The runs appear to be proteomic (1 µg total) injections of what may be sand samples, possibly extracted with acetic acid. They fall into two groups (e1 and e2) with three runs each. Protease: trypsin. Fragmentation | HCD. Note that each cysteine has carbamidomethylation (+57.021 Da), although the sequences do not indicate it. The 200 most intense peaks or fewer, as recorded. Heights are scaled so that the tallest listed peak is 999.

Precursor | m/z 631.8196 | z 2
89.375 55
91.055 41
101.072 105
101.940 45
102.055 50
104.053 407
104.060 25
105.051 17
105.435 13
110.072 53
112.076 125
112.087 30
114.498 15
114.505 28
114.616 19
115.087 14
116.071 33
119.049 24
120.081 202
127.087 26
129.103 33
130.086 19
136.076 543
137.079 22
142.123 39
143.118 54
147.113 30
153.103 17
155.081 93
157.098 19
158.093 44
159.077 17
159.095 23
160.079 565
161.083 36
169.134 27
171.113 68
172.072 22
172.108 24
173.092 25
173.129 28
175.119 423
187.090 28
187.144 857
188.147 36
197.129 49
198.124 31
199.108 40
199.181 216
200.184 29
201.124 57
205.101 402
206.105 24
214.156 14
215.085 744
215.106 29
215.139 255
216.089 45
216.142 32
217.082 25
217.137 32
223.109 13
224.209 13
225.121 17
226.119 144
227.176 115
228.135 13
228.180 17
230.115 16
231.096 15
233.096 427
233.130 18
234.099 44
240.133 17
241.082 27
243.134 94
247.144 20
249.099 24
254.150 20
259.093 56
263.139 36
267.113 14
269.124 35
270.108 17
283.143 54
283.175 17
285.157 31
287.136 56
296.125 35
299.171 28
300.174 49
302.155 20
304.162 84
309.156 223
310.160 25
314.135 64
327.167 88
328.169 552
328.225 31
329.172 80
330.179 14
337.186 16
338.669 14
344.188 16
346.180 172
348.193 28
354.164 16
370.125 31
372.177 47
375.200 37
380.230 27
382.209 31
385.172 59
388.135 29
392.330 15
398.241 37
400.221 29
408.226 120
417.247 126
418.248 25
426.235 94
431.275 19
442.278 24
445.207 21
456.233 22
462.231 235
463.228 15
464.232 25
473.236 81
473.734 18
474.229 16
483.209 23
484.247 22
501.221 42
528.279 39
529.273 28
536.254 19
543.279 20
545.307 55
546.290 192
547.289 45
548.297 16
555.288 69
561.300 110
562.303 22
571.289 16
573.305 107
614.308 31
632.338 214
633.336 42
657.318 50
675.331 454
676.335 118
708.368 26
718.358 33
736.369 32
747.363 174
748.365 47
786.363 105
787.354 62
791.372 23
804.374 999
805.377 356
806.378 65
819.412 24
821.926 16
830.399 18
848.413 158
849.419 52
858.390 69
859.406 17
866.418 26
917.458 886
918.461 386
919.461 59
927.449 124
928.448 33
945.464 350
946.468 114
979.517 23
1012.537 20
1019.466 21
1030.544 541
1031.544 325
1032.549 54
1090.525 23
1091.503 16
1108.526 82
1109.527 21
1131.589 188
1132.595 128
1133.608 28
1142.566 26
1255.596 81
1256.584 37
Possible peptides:
  MTLLEEELER, 0.99
Formula: C53H91N13O20S | Theoretical neutral mass: 1261.6224 Da | Error: +1.8 ppm | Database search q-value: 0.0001 | Stretches of unproven order: none
Matched peaks:
- 102.055: E immonium
- 104.053: M immonium
- 112.087: R-17 immonium
- 158.093: y1-17
- 175.119: y1
- 187.144: internal-TL-28
- 188.147: internal-TL-28 M+1
- 197.129: internal-TL-18
- 199.181: internal-LL-28
- 200.184: internal-LL-28 M+1
- 205.101: a2
- 206.105: a2 M+1
- 215.085: b2-18
- 215.139: internal-TL
- 216.089: b2-18 M+1
- 216.142: internal-TL M+1
- 227.176: internal-LL
- 228.180: internal-LL M+1
- 231.096: internal-EE-28
- 233.096: b2
- 234.099: b2 M+1
- 241.082: internal-EE-18
- 243.134: internal-LE
- 259.093: internal-EE
- 287.136: y2-17
- 304.162: y2
- 328.169: b3-18
- 328.225: internal-TLL
- 329.172: b3-18 M+1
- 346.180: b3
- 354.164: internal-LEE-18
- 370.125: internal-EEE-18
- 372.177: internal-LEE
- 388.135: internal-EEE
- 400.221: y3-17
- 417.247: y3
- 418.248: y3 M+1
- 501.221: internal-LEEE
- 528.279: y4-18
- 546.290: y4
- 547.289: y4 M+1
- 548.297: y4 M+2
- 657.318: y5-18
- 675.331: y5
- 676.335: y5 M+1
- 786.363: y6-18
- 787.354: y6-17
- 804.374: y6
- 805.377: y6 M+1
- 806.378: y6 M+2
- 917.458: y7
- 918.461: y7 M+1
- 919.461: y7 M+2
- 1012.537: y8-18
- 1030.544: y8
- 1031.544: y8 M+1
- 1032.549: y8 M+2
- 1131.589: y9
- 1132.595: y9 M+1
- 1133.608: y9 M+2